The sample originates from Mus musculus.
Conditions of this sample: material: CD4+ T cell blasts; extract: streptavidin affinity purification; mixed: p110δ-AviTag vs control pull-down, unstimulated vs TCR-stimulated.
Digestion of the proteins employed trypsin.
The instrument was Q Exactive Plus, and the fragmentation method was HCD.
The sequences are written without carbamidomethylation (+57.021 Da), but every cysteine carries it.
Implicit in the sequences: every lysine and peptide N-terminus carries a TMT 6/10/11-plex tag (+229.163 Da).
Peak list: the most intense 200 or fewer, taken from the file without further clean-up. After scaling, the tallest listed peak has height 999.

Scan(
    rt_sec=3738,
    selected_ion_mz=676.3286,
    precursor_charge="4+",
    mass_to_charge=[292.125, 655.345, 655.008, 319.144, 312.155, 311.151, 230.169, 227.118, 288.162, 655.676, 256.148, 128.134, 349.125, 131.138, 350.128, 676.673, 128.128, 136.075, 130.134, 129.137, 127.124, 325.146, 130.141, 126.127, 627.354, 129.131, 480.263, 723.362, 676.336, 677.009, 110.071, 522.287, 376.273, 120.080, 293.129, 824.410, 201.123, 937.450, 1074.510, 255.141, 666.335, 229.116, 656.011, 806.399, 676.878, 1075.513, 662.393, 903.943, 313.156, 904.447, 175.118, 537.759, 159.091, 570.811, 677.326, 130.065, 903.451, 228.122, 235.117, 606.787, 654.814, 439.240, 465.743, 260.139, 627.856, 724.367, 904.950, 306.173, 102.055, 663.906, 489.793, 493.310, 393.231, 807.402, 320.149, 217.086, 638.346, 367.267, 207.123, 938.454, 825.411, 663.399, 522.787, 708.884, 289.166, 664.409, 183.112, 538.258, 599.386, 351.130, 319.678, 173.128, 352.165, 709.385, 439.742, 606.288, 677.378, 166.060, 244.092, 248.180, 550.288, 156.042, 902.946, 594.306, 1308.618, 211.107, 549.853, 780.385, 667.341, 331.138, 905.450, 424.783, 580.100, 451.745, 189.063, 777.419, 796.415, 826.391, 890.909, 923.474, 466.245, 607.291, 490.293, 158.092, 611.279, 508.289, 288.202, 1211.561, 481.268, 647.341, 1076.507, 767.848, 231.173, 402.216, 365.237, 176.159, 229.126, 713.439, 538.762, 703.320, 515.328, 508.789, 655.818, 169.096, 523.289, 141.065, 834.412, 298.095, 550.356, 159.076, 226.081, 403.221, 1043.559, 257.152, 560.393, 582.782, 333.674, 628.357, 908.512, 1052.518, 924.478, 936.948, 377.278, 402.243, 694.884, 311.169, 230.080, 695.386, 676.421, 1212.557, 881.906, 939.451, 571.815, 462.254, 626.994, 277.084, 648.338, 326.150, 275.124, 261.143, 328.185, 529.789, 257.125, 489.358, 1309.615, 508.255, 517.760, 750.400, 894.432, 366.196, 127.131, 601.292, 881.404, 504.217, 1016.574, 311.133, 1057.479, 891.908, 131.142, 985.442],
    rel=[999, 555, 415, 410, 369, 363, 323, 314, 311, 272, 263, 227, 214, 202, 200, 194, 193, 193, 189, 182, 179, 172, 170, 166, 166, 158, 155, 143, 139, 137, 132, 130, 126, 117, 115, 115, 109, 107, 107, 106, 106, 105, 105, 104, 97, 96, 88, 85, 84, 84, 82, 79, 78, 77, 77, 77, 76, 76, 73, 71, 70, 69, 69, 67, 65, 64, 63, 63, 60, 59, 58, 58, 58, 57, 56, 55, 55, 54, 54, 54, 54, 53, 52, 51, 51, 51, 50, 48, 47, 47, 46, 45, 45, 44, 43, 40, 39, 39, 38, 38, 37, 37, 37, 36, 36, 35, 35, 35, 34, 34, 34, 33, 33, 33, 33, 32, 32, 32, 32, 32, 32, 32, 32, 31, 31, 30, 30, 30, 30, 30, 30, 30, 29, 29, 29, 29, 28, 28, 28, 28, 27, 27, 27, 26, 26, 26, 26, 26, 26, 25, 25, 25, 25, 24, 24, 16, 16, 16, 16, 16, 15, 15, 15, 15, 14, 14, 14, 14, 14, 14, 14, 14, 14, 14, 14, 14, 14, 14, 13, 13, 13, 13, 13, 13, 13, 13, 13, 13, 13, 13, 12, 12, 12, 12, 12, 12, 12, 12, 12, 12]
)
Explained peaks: 175.118 is y1 | 288.202 is y2 | 402.243 is y3 | 515.328 is y4 | 662.393 is y5 | 777.419 is y6 | 937.450 is y7 | 1074.510 is y8 | 537.759 is y8++ | 1211.561 is y9 | 606.288 is y9++ | 1308.618 is y10 | 654.814 is y10++ | 393.231 is b1 | 480.263 is b2 | 666.335 is b3 | 723.362 is b4 | 824.410 is b5 | 923.474 is b6 | 1052.518 is b7 | 158.092 is y1-NH3 | 1057.479 is y8-NH3 | 703.320 is y11-NH3++ | 767.848 is y12-NH3++ | 881.404 is y14-H2O++ | 462.254 is b2-H2O | 806.399 is b5-H2O | 365.237 is a1 | 638.346 is a3 | 796.415 is a5 | 328.185 is int VEV | 331.138 is int SWG | 102.055 is E immonium | 110.071 is H immonium | 120.080 is F immonium | 136.075 is Y immonium | 159.091 is W immonium | 230.169 is cleaved tag | 126.127 is tag reporter | 127.124 is tag reporter | 127.131 is tag reporter | 128.128 is tag reporter | 128.134 is tag reporter | 129.131 is tag reporter | 129.137 is tag reporter | 130.134 is tag reporter | 130.141 is tag reporter | 131.138 is tag reporter | 131.142 is tag reporter | 231.173 is cleaved tag iso1 | 481.268 is b2 iso1 | 538.258 is y8++ iso1 | 538.762 is y8++ iso2 | 663.399 is y5 iso1 | 667.341 is b3 iso1 | 724.367 is b4 iso1 | 807.402 is b5-H2O iso1 | 825.411 is b5 iso1 | 881.906 is y14-H2O++ iso1 | 924.478 is b6 iso1 | 938.454 is y7 iso1 | 939.451 is y7 iso2 | 1075.513 is y8 iso1 | 1212.557 is y9 iso1 | 1309.615 is y10 iso1
Leading candidate: YSWGTVEVENPHHCDFLNLR (0.99)
Mods: only the fixed ones; Calculated mass: 2701.2910 Da; Precursor error: -2.1 ppm; Backbone bonds with an ion: 17 of 19; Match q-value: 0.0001; Organism: Mus musculus; Residues the ladder does not order: V8-N10